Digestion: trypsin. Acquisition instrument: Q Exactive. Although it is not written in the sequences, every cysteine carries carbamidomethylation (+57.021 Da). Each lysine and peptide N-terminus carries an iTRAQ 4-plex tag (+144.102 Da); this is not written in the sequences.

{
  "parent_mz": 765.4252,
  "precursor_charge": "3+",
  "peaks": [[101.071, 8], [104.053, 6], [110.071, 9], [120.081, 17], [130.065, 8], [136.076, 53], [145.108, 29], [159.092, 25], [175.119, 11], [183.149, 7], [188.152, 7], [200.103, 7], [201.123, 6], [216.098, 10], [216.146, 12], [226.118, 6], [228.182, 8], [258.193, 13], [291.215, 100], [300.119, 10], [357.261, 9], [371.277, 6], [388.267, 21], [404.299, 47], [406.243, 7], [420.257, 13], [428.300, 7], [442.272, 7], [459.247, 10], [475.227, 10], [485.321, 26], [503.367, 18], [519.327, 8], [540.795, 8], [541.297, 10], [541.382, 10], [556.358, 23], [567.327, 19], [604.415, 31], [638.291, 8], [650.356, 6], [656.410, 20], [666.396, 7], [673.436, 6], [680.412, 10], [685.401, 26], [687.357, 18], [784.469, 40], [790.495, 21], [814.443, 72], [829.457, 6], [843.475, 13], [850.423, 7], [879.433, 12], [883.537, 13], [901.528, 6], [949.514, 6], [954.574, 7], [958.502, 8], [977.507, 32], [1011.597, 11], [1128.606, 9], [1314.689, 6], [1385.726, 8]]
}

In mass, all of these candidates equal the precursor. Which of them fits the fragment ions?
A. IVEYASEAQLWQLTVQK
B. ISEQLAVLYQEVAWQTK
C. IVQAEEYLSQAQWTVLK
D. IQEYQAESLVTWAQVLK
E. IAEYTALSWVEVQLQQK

C fits best. Counting the matched b and y ions gives 3 for A, 2 for B, 12 for C, 4 for D and 2 for E.

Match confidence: near certain
Matched peaks: 291.215 = y1, 404.299 = y2, 503.367 = y3, 604.415 = y4, 790.495 = y5, 258.193 = b1, 357.261 = b2, 485.321 = b3, 556.358 = b4, 685.401 = b5, 814.443 = b6, 977.507 = b7, 901.528 = y6-NH3, 949.514 = a7, 200.103 = int(QA), 201.123 = int(LS), 216.098 = int(SQ), 101.071 = imm. Q, 136.076 = imm. Y, 159.092 = imm. W, 145.108 = cleaved tag